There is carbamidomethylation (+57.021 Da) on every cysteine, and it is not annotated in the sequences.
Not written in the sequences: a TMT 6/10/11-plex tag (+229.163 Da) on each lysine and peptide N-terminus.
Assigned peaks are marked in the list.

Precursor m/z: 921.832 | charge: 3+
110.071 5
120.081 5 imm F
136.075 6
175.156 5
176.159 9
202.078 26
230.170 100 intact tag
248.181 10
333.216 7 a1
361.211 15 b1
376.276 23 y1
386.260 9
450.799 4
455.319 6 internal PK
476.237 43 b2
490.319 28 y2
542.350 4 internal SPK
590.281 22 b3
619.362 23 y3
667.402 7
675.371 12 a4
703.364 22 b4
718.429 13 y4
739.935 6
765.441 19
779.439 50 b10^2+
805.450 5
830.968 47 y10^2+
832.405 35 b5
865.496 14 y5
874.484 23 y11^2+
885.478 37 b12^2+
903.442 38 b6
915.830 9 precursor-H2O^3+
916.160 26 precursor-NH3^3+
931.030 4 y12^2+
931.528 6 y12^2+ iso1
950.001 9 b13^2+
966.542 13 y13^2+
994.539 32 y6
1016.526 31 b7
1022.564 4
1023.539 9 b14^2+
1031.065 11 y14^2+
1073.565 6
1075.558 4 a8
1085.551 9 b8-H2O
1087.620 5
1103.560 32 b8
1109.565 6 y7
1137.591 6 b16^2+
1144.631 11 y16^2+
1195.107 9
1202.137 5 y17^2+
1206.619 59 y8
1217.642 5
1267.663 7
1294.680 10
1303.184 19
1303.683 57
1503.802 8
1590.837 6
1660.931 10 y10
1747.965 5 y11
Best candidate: MDNIEALSPKPDEFVENK
P(correct): 0.99
Formula: C114[13C]12H202N25[15N]3O38S | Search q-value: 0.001 | Measured neutral mass: 2762.474 Da | Order not shown by the fragments: P9-K10

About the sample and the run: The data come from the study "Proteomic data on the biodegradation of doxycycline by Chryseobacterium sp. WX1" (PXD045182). Sample organism: Chryseobacterium sp. P567. Recorded for this sample: strain: WX1; material: cells; time: 24 h; medium: doxycycline degradation medium. Digested with trypsin. Note that the data were acquired on Orbitrap Exploris 480 with HCD fragmentation.